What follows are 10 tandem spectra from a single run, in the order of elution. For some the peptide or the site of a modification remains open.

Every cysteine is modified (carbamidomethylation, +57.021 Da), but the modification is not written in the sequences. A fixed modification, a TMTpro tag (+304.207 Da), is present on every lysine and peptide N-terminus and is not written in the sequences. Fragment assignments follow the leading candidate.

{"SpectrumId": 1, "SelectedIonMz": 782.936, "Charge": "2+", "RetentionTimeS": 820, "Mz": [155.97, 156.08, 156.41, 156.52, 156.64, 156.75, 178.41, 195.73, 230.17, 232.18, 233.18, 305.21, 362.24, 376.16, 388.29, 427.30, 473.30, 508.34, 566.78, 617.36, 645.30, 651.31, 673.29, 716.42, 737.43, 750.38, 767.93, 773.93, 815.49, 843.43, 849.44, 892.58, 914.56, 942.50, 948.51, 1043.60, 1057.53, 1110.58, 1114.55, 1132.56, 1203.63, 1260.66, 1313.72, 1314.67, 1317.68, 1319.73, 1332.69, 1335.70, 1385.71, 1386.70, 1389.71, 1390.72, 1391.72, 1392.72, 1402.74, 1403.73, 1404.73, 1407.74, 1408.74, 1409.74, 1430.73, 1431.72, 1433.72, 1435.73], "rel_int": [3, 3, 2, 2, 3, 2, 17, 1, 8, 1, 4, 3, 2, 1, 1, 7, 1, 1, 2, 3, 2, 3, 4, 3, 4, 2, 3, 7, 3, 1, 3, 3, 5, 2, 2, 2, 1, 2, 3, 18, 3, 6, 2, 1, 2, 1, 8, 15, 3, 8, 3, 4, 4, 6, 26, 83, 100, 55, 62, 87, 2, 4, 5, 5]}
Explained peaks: none made
Sequence: none found

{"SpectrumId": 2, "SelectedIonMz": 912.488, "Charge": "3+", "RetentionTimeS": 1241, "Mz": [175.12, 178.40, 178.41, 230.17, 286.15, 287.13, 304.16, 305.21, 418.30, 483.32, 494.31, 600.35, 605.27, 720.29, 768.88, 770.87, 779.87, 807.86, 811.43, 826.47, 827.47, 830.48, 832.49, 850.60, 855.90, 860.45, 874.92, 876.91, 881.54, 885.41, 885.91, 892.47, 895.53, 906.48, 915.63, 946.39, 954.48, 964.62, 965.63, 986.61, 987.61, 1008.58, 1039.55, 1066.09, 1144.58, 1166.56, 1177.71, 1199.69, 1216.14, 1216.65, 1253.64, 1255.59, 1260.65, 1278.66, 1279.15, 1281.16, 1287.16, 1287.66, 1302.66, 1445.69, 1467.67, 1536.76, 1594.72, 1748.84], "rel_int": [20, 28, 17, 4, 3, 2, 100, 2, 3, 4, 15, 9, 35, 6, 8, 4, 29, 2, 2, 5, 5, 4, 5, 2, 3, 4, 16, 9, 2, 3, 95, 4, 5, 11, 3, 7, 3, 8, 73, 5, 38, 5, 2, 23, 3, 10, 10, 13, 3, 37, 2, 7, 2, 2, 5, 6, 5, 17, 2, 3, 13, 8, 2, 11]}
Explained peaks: 175.12 -> y1+ +R, 304.16 -> y2+ +E, 605.27 -> y4+ +WD, 720.29 -> y5+ +D, 946.39 -> y7+ +PE, 1536.76 -> y10+ +ASK, 768.88 -> y10++, 885.91 -> y12++ +PD(na), 418.30 -> b1+ +I, 850.60 -> b2+ +K, 965.63 -> b3+ +D, 483.32 -> b3++, 1199.69 -> b5+ +PD(na), 600.35 -> b5++, 895.53 -> b8++ +ASK, 1008.58 -> b10++ +PE, 1066.09 -> b11++ +D, 1216.65 -> b13++ +WD, 1281.16 -> b14++ +E, 286.15 -> y2-H2O+, 287.13 -> y2-NH3+, 876.91 -> y12-H2O++, 906.48 -> p-H2O+++, 305.21 -> cleaved tag
Sequence: IKDPDASKPEDWDER with a sodium ion in place of a proton (+21.982 Da) (unlocalised)
Posterior probability: 90%
Taxon: Homo sapiens

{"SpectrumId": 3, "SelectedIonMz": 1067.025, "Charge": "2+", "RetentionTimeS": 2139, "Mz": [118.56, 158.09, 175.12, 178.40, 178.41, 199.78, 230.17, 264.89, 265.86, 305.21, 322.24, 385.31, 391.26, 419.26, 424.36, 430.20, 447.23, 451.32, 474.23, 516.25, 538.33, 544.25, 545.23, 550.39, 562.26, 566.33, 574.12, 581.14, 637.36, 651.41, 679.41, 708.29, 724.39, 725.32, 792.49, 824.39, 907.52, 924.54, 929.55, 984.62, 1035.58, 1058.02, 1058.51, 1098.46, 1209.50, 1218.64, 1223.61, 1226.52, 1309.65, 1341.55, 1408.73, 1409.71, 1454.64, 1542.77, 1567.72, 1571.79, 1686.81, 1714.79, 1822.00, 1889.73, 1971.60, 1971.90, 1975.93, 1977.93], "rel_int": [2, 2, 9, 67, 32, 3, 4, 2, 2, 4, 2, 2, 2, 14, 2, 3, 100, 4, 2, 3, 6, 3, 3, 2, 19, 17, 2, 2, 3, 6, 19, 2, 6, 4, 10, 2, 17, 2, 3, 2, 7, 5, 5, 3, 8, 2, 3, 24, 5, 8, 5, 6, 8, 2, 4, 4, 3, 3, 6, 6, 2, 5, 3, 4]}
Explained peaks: 175.12 -> y1+ +R, 447.23 -> y4+ +SGQ, 562.26 -> y5+ +N(deam), 725.32 -> y6+ +Y, 824.39 -> y7+ +V, 1098.46 -> y9+ +CN, 1226.52 -> y10+ +Q, 1341.55 -> y11+ +D, 1454.64 -> y12+ +L, 1567.72 -> y13+ +I, 1714.79 -> y14+ +F, 419.26 -> b1+ +N, 566.33 -> b2+ +F, 679.41 -> b3+ +I, 792.49 -> b4+ +L, 907.52 -> b5+ +D, 1035.58 -> b6+ +Q, 1309.65 -> b8+ +CN, 1408.73 -> b9+ +V, 1571.79 -> b10+ +Y, 1686.81 -> b11+ +N(deam), 158.09 -> y1-NH3+, 430.20 -> y4-NH3+, 544.25 -> y5-H2O+, 545.23 -> y5-NH3+, 708.29 -> y6-NH3+, 1209.50 -> y10-NH3+, 391.26 -> a1+, 538.33 -> a2+, 651.41 -> a3+, 1058.02 -> p-H2O++, 1058.51 -> p-NH3++, 305.21 -> cleaved tag
Sequence: NFILDQCNVYN(deam)SGQR
Posterior probability: 99%
Taxon: Homo sapiens; Residues whose order the peaks leave open: C7-N8, S12-Q14

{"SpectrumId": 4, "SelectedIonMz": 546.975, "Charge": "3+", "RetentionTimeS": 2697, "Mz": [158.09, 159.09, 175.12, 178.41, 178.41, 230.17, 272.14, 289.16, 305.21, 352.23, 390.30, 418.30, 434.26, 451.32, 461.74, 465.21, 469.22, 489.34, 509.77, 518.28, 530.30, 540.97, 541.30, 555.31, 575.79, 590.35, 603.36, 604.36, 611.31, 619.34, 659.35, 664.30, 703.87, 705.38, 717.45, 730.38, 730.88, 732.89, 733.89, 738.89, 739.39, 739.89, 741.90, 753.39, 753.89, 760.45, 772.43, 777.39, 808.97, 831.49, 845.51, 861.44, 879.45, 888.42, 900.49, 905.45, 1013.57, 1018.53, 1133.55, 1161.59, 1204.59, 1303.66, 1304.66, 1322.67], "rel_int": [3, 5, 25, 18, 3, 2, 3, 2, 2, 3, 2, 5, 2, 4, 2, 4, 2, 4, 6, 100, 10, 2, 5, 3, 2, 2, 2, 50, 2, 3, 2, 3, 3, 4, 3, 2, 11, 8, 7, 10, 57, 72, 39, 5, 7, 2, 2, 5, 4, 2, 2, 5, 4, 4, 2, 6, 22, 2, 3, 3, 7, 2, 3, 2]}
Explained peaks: 175.12 -> y1+ +R, 289.16 -> y2+ +N, 530.30 -> y4+ +QL, 461.74 -> y7++ +QIE(na), 518.28 -> y8++ +I, 575.79 -> y9++ +D, 611.31 -> y10++ +A, 418.30 -> b1+ +L, 489.34 -> b2+ +A, 604.36 -> b3+ +D, 717.45 -> b4+ +I, 845.51 -> b5+ +Q, 158.09 -> y1-NH3+, 272.14 -> y2-NH3+, 664.30 -> y5-NH3+, 777.39 -> y6-NH3+, 905.45 -> y7-NH3+, 1018.53 -> y8-NH3+, 509.77 -> y8-NH3++, 1133.55 -> y9-NH3+, 1204.59 -> y10-NH3+, 390.30 -> a1+, 540.97 -> p-H2O+++, 541.30 -> p-NH3+++, 305.21 -> cleaved tag
Sequence: LADIQIEQLNR with a sodium ion in place of a proton (+21.982 Da); the site is not settled
Posterior probability: 90%
Taxon: Homo sapiens

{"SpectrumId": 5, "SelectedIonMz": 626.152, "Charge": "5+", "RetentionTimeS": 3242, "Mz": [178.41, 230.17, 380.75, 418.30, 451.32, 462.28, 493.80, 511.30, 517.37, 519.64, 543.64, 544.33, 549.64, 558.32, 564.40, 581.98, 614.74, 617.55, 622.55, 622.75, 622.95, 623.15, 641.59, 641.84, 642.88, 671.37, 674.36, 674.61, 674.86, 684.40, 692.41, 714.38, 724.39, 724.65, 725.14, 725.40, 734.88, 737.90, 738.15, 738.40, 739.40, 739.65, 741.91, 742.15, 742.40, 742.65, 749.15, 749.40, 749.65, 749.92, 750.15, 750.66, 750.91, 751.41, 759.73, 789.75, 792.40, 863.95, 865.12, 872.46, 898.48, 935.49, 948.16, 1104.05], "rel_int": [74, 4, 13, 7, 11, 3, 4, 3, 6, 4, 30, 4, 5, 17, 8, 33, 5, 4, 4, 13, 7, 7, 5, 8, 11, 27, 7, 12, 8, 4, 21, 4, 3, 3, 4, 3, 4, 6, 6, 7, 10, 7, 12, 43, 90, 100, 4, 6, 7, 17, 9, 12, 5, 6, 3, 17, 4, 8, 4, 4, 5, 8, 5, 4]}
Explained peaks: 451.32 -> y1+ +K, 564.40 -> y2+ +I, 642.88 -> y10++, 692.41 -> y11++ +V, 749.92 -> y12++ +D, 671.37 -> y16+++, 714.38 -> y17+++ +E, 789.75 -> y19+++ +PE, 418.30 -> b1+ +I, 517.37 -> b2+ +V, 380.75 -> b4++ +SR, 493.80 -> b6++ +PE, 558.32 -> b7++ +E, 462.28 -> b9+++ +LR, 543.64 -> b11+++ +ED, 872.46 -> b12++ +D, 581.98 -> b12+++, 684.40 -> b9-NH3++, 863.95 -> b12-NH3++, 622.55 -> p-H2O^5, 622.75 -> p-NH3^5, 622.95 -> p-NH3^5 iso1, 623.15 -> p-NH3^5 iso2
Sequence: IVSRPEELREDDVGTGAGLLEIK, carrying a sodium ion in place of a proton (+21.982 Da) at an undetermined site
Posterior probability: 90%
Taxon: Homo sapiens

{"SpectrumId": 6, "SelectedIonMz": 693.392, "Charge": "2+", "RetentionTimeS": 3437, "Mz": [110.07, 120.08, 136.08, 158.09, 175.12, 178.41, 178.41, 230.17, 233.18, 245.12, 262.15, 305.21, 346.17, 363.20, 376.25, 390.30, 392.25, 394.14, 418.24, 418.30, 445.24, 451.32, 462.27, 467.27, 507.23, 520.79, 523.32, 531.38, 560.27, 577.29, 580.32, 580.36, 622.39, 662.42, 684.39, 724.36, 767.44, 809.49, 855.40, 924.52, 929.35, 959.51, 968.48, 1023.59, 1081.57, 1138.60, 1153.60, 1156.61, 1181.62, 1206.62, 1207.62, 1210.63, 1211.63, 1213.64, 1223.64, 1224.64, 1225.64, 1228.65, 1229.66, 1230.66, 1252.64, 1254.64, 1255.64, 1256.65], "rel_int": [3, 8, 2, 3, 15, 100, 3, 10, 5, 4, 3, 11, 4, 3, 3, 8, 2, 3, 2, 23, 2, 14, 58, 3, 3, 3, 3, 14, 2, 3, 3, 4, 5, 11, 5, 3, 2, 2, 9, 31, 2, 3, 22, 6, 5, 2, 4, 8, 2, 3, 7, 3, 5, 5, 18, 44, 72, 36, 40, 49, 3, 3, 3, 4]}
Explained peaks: 175.12 -> y1+ +R, 262.15 -> y2+ +S, 363.20 -> y3+ +T, 462.27 -> y4+ +V, 577.29 -> y5+ +D, 724.36 -> y6+ +F, 855.40 -> y7+ +M, 968.48 -> y8+ +I, 418.30 -> b1+ +I, 531.38 -> b2+ +I, 662.42 -> b3+ +M, 809.49 -> b4+ +F, 924.52 -> b5+ +D, 1023.59 -> b6+ +V, 158.09 -> y1-NH3+, 245.12 -> y2-NH3+, 346.17 -> y3-NH3+, 445.24 -> y4-NH3+, 560.27 -> y5-NH3+, 390.30 -> a1+, 684.39 -> p-H2O++, 394.14 -> int. MFD, 507.23 -> int. IMFD, 120.08 -> imm F, 305.21 -> cleaved tag
Sequence: IIMFDVTSR
Posterior probability: 99%
Taxon: Homo sapiens; Residues whose order the peaks leave open: none

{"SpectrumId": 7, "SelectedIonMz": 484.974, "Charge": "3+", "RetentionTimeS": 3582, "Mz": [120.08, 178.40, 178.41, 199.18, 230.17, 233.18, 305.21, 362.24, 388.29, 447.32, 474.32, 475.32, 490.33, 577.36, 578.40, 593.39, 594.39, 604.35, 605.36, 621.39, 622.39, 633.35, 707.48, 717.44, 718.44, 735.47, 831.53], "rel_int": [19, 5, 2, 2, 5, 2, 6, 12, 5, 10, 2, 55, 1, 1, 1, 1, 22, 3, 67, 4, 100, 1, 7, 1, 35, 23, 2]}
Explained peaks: 605.36 -> y3+ +D(-h2o)GK, 718.44 -> y4+ +I, 831.53 -> y5+ +I, 362.24 -> b1+ +G, 475.32 -> b2+ +L, 622.39 -> b3+ +F, 735.47 -> b4+ +I, 490.33 -> y2-H2O+, 447.32 -> a2+, 594.39 -> a3+, 707.48 -> a4+, 120.08 -> imm F, 305.21 -> cleaved tag
Sequence: GLFIID(-h2o)GK
Posterior probability: 85%
Taxon: Homo sapiens; Residues whose order the peaks leave open: D6-K8

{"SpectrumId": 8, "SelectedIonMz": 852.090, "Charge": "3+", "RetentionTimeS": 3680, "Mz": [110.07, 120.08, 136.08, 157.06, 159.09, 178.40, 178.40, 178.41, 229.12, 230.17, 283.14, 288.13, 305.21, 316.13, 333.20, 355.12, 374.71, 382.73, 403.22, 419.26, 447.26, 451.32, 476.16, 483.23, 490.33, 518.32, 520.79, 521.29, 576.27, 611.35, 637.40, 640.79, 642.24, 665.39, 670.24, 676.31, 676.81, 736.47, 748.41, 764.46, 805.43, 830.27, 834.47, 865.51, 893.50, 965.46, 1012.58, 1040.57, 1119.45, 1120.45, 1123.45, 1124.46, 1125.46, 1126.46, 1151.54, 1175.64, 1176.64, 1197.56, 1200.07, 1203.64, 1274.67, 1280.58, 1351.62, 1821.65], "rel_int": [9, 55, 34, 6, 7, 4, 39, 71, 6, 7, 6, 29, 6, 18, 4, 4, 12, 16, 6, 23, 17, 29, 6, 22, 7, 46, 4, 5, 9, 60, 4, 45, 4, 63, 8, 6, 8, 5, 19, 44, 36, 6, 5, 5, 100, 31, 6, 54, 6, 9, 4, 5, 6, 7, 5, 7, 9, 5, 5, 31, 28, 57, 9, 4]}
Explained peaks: none made
Sequence: no reliable match

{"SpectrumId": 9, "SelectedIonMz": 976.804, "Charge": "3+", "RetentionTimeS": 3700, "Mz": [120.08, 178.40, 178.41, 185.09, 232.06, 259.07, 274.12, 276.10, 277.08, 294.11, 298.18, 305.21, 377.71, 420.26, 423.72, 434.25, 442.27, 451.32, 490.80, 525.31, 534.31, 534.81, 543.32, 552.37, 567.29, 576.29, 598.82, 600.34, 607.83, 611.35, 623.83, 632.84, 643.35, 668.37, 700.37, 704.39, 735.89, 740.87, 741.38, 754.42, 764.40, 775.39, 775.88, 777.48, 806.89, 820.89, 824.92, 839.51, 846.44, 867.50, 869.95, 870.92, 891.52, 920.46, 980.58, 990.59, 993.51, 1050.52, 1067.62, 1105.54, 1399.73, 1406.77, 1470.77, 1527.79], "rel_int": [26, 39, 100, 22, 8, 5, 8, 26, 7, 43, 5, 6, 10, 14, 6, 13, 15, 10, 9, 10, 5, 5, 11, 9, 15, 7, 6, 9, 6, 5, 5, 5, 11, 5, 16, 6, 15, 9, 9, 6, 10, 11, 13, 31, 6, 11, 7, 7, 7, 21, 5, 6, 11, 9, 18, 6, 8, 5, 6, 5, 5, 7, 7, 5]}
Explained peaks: 442.27 -> b1+ +H, 543.32 -> b2+ +T, 600.34 -> b3+ +G, 754.42 -> b5+ +PG, 377.71 -> b5++, 867.50 -> b6+ +L, 434.25 -> b6++, 980.58 -> b7+ +L, 490.80 -> b7++, 1067.62 -> b8+ +S, 534.31 -> b8++, 607.83 -> b9++ +M(ox), 643.35 -> b10++ +A, 1399.73 -> b11+ +N, 700.37 -> b11++, 525.31 -> b2-H2O+, 598.82 -> b9-H2O++, 839.51 -> a6+, 120.08 -> imm F, 305.21 -> cleaved tag, 534.81 -> b8++ iso1
Sequence: HTGPGLLSM(ox)ANSGPNTNGSQFFLTC
Posterior probability: 90%
Taxon: Homo sapiens; Residues whose order the peaks leave open: P4-G5, S12-C25

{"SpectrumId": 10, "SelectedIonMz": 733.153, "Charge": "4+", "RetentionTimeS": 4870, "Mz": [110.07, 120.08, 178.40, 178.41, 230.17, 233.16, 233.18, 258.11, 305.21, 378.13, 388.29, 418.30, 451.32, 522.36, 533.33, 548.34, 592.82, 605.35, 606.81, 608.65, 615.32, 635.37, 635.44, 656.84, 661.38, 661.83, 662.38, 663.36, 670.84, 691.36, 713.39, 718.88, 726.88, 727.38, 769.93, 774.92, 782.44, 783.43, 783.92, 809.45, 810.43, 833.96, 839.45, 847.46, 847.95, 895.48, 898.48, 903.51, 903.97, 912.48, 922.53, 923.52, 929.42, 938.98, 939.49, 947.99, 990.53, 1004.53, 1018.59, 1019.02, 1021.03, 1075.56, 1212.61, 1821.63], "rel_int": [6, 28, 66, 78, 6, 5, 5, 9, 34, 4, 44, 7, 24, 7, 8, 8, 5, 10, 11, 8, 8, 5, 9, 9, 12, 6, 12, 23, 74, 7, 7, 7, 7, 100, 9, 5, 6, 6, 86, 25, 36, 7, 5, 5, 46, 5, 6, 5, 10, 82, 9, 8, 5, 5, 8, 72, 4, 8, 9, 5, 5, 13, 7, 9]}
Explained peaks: 451.32 -> y1+ +K, 662.38 -> y3+ +D(-h2o)N, 809.45 -> y4+ +F, 922.53 -> y5+ +I, 418.30 -> b1+ +I, 533.33 -> b2+ +D, 661.38 -> b3+ +Q, 903.51 -> b5+ +LE, 1075.56 -> b7+ +GD, 1212.61 -> b8+ +H, 606.81 -> b8++, 670.84 -> b9++ +Q, 727.38 -> b10++ +L, 783.92 -> b11++ +I, 847.95 -> b12++ +Q, 912.48 -> b13++ +E, 947.99 -> b14++ +A, 1004.53 -> b15++ +L, 548.34 -> y2-NH3+, 1018.59 -> y6-NH3+, 661.83 -> b9-H2O++, 718.88 -> b10-NH3++, 774.92 -> b11-H2O++, 839.45 -> b12-NH3++, 903.97 -> b13-NH3++, 938.98 -> b14-H2O++, 939.49 -> b14-NH3++, 258.11 -> int. QE, 110.07 -> imm H, 120.08 -> imm F, 305.21 -> cleaved tag
Sequence: IDQLEGDHQLIQEALIFD(-h2o)NK
Posterior probability: 85%
Taxon: Homo sapiens; Residues whose order the peaks leave open: L4-E5, G6-D7, D18-N19

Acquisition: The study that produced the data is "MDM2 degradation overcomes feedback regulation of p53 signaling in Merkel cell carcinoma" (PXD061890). The sample comes from Homo sapiens. Digestion of the proteins employed trypsin. Fragment spectra were generated by HCD and measured on Orbitrap Fusion Lumos.